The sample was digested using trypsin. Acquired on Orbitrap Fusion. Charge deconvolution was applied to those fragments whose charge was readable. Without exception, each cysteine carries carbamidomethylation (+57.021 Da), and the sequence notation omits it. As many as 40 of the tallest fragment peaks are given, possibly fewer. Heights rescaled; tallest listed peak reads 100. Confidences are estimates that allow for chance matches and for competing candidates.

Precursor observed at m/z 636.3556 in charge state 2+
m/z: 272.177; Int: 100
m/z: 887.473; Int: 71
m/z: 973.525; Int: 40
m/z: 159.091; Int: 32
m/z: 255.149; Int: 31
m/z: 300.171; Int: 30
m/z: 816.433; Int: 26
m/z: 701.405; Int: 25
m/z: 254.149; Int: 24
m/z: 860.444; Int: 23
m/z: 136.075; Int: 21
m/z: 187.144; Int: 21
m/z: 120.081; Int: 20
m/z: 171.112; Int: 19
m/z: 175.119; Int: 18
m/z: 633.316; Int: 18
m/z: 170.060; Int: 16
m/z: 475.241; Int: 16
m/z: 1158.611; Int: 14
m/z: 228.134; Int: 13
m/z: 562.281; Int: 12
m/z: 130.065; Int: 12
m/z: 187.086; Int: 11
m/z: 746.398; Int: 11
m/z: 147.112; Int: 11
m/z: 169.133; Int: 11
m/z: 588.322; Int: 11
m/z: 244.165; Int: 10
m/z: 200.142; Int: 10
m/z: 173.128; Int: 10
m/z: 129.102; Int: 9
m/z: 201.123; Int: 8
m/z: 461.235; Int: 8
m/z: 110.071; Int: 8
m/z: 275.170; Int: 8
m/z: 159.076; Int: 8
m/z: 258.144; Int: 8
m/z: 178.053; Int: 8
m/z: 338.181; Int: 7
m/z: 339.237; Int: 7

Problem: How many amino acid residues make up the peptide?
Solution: Its length is 11 residues.

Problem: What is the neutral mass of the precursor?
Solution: It comes to 1270.697 Da, via (m/z − 1.00728) × 2.

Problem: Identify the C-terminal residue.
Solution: R, arginine.

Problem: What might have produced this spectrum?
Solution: {"IGTIADLIHYR": "probable, 90%"}

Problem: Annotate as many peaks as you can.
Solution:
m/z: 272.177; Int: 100 none
m/z: 887.473; Int: 71 y7
m/z: 973.525; Int: 40 none
m/z: 159.091; Int: 32 none
m/z: 255.149; Int: 31 none
m/z: 300.171; Int: 30 none
m/z: 816.433; Int: 26 y6
m/z: 701.405; Int: 25 y5
m/z: 254.149; Int: 24 b3-H2O
m/z: 860.444; Int: 23 none
m/z: 136.075; Int: 21 imm(Y)
m/z: 187.144; Int: 21 none
m/z: 120.081; Int: 20 none
m/z: 171.112; Int: 19 b2
m/z: 175.119; Int: 18 y1
m/z: 633.316; Int: 18 none
m/z: 170.060; Int: 16 none
m/z: 475.241; Int: 16 y3
m/z: 1158.611; Int: 14 y10
m/z: 228.134; Int: 13 none
m/z: 562.281; Int: 12 none
m/z: 130.065; Int: 12 none
m/z: 187.086; Int: 11 none
m/z: 746.398; Int: 11 none
m/z: 147.112; Int: 11 none
m/z: 169.133; Int: 11 none
m/z: 588.322; Int: 11 y4
m/z: 244.165; Int: 10 a3
m/z: 200.142; Int: 10 none
m/z: 173.128; Int: 10 none
m/z: 129.102; Int: 9 none
m/z: 201.123; Int: 8 none
m/z: 461.235; Int: 8 none
m/z: 110.071; Int: 8 imm(H)
m/z: 275.170; Int: 8 none
m/z: 159.076; Int: 8 none
m/z: 258.144; Int: 8 none
m/z: 178.053; Int: 8 none
m/z: 338.181; Int: 7 y2
m/z: 339.237; Int: 7 none

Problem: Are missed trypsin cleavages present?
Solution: Zero.

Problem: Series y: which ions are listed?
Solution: y1, y2, y3, y4, y5, y6, y7 and y10.

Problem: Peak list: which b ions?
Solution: b2.